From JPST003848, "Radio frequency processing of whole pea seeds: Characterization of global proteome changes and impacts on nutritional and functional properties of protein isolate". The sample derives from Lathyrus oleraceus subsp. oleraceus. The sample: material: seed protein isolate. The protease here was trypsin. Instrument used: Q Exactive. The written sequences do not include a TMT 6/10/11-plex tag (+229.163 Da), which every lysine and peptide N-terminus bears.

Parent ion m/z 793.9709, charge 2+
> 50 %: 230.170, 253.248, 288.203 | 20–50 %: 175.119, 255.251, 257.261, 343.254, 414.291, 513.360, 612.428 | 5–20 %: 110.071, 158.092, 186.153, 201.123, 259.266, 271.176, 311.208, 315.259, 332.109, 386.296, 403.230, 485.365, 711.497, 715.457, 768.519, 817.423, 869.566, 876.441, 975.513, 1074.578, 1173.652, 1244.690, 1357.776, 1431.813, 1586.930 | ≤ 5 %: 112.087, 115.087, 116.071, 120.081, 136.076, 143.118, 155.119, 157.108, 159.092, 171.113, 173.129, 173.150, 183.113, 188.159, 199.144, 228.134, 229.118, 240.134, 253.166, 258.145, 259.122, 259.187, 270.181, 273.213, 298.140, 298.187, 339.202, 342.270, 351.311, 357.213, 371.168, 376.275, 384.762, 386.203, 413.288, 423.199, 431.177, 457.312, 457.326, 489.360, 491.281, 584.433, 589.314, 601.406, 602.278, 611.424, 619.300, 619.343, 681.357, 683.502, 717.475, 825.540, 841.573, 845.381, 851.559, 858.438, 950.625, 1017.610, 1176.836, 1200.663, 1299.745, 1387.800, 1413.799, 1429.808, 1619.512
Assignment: LAVVVGTVTDDIR, 0.99
Modified residues: only the fixed ones; Matched intensity: 67%; Order not shown by the fragments: T9-D10
Fragment annotation:
112.087	R-NH3 immonium
143.118	int(AV-CO)
157.108	y1-H2O+
158.092	y1-NH3+
171.113	int(AV)
173.129	int(TV-CO)
175.119	y1+
183.113	int(TV-H2O)
199.144	int(VV)
201.123	int(TV)
229.118	int(DI)
230.170	cleaved tag
240.134	int(VGT-H2O)
258.145	int(VGT)
270.181	int(AVV)
271.176	y2-NH3+
288.203	y2+
315.259	a1+
332.109	int(TDD)
343.254	b1+
357.213	int(VVGT)
386.203	y3-NH3+
386.296	a2+
403.230	y3+
414.291	b2+
431.177	int(VTDD)
485.365	a3+
513.360	b3+
584.433	a4+
602.278	y5-NH3+
612.428	b4+
619.300	y5+
683.502	a5+
711.497	b5+
768.519	b6+
841.573	a7+
851.559	b7-H2O+
858.438	y8-H2O+
869.566	b7+
876.441	y8+
950.625	b8-H2O+
975.513	y9+
1074.578	y10+
1173.652	y11+
1244.690	y12+
1299.745	b11+
1586.930	precursor+